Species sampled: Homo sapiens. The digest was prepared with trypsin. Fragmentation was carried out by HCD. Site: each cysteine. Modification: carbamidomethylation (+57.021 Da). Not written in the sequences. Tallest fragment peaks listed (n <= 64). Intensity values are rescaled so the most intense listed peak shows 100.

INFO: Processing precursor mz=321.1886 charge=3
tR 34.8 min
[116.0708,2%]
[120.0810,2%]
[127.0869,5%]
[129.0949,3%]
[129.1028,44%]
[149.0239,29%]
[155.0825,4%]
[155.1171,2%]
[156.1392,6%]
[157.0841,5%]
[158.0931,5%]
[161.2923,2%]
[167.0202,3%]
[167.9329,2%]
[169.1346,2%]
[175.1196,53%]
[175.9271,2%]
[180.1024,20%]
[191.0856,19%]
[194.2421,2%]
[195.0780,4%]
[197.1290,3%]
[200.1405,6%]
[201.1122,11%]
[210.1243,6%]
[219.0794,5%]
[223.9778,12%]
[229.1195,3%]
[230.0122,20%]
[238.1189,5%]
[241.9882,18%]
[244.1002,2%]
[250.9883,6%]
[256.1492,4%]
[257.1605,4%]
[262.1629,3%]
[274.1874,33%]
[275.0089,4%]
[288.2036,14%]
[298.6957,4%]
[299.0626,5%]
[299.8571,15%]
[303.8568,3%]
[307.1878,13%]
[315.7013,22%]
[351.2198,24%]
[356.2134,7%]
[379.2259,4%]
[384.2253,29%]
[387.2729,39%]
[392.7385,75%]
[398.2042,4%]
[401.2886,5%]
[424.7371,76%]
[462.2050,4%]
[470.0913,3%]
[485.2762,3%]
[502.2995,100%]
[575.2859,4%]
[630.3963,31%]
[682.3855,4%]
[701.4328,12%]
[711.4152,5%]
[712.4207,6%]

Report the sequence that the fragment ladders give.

Neutral mass 960.544 Da (precursor m/z 321.1886, 3+).

y fragments, read from the C-terminus, starting with one water and one proton (19.018):
y1 175.1196: +156.1018 = R
y2 274.1874: +99.0678 = V
y3 387.2729: +113.0855 = L/I
y4 502.2995: +115.0266 = D
y5 630.3963: +128.0968 = K
y6 701.4328: +71.0365 = A
Subtracting the last y ion from MH+: 260.12 = maybe L/I + M(+15.99), or P + Y; order not shown

Combined: [gap 260.12]AKDLVR. These steps give only the mass of each gap. Leu and Ile weigh the same, so both are written L.

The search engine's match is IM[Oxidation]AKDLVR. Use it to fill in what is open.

Gap 260.12 -> IM[Oxidation] (260.119)
Total: 960.543 Da calculated, 960.544 Da from the precursor.

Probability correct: 0.99
Interpreted peaks:
m/z 502.2995: y4+
m/z 424.7371: y7++
m/z 392.7385: y7-CH4SO++
m/z 175.1196: y1+
m/z 387.2729: y3+
m/z 274.1874: y2+
m/z 630.3963: y5+
m/z 351.2198: y6++
m/z 315.7013: y5++
m/z 191.0856: internal-M[Oxidation]A-CO
m/z 299.8571: precursor-CH4SO+++
m/z 307.1878: y5-NH3++
m/z 701.4328: y6+
m/z 200.1405: internal-AK
m/z 158.0931: y1-NH3+
m/z 219.0794: internal-M[Oxidation]A
m/z 257.1605: y2-NH3+
m/z 575.2859: b5+
m/z 462.2050: internal-M[Oxidation]AKD
m/z 229.1195: internal-DL
m/z 197.1290: b2-CH4SO+
m/z 485.2762: y4-NH3+